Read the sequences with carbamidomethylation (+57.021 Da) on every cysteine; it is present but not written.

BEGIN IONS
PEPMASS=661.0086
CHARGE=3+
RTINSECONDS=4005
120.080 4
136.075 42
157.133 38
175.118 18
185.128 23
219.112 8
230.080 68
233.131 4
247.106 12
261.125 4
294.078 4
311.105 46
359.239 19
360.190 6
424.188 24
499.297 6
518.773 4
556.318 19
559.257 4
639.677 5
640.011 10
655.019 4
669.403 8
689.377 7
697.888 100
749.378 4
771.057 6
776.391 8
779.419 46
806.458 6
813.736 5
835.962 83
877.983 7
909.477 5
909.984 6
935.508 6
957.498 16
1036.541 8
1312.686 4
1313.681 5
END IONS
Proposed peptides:
- YM(ox)LYPALRPVTGEDIAR	90%
Theoretical neutral mass: 1980.0139 Da | Share of listed intensity explained: 73% | Bond coverage: 7 of 16 | Source protein: site-specific DNA-methyltransferase (adenine-specific) (NVIE_002880, A0A060HCM2) | Position in protein: 169-185 | Observed mass: 1980.004 Da | Order not fixed by the main ion series: P5-R8, P9-D14, I15-A16
Matched peaks:
m/z 175.118: y1
m/z 359.239: y3
m/z 957.498: y9
m/z 697.888: y13++
m/z 779.419: y14++
m/z 835.962: y15++
m/z 909.477: y16++
m/z 311.105: b2
m/z 424.188: b3
m/z 689.377: y13-NH3++
m/z 247.106: b2-CH4SO
m/z 360.190: b3-CH4SO
m/z 639.677: parent-CH4SO+++
m/z 157.133: internal AL-CO
m/z 185.128: internal AL
m/z 233.131: internal M(ox)L-CO
m/z 261.125: internal M(ox)L
m/z 136.075: immonium Y
m/z 640.011: parent-CH4SO+++ isotope
m/z 909.984: y16++ isotope

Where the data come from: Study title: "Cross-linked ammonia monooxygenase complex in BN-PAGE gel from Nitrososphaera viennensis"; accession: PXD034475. Organism(s): Nitrososphaera viennensis EN76. Proteins were proteolysed with trypsin. The measurements used Q Exactive HF as the mass spectrometer and HCD for fragmentation.